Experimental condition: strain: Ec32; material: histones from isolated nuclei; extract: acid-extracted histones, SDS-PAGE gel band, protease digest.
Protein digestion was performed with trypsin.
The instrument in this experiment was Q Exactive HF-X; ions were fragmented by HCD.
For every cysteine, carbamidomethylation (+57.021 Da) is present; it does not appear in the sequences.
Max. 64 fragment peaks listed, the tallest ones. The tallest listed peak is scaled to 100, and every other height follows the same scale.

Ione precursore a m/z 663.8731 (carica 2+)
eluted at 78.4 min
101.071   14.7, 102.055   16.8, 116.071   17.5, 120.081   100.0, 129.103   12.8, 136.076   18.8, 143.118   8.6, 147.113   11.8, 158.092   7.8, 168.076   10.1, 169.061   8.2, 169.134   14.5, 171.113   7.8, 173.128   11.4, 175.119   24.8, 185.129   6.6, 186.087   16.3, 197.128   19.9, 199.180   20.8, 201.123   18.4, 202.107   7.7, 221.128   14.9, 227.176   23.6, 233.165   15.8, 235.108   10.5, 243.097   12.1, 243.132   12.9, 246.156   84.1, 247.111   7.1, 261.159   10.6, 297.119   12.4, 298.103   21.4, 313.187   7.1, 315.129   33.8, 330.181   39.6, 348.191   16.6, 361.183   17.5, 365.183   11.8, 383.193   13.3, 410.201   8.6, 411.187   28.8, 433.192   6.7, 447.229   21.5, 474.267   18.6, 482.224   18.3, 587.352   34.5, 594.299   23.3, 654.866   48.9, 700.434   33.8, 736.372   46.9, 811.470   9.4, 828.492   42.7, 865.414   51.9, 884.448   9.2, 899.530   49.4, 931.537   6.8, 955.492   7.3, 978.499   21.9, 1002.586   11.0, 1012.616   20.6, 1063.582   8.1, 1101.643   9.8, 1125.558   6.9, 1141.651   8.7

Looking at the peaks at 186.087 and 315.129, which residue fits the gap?
Gap: 129.042 | Match: glutamate (E) | Residue mass: 129.043

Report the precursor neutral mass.
1325.732 Da, i.e. (m/z − 1.00728) × 2.

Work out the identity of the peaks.
- 175.119: y1 +R
- 246.156: y2 +A
- 361.183: y3 +D
- 474.267: y4 +L
- 587.352: y5 +L
- 700.434: y6 +L
- 828.492: y7 +Q
- 899.530: y8 +A
- 1012.616: y9 +L
- 1141.651: y10 +E
- 186.087: b2 +QG
- 315.129: b3 +E
- 811.470: y7-NH3
- 168.076: b2-H2O
- 169.061: b2-NH3
- 297.119: b3-H2O
- 298.103: b3-NH3
- 410.201: b4-H2O
- 411.187: b4-NH3
- 482.224: b5-NH3
- 1063.582: b10-H2O
- 101.071: a1
- 158.092: a2
- 654.866: precursor-H2O++
- 185.129: int LA
- 199.180: int LL-CO
- 227.176: int LL
- 243.132: int EL
- 313.187: int LAQ
- 102.055: imm(E)

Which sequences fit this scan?
QGELAQLLLDAR
ID confidence: very strong, 99%
Could also be: none close
Probable co-eluting peptide: LSFLEAAFGTNR, 2+, precursor 663.35. Ions: b2 201.123, b3 348.191, y4 447.229, y5 594.299, y7 736.372, y8 865.414, y9 978.499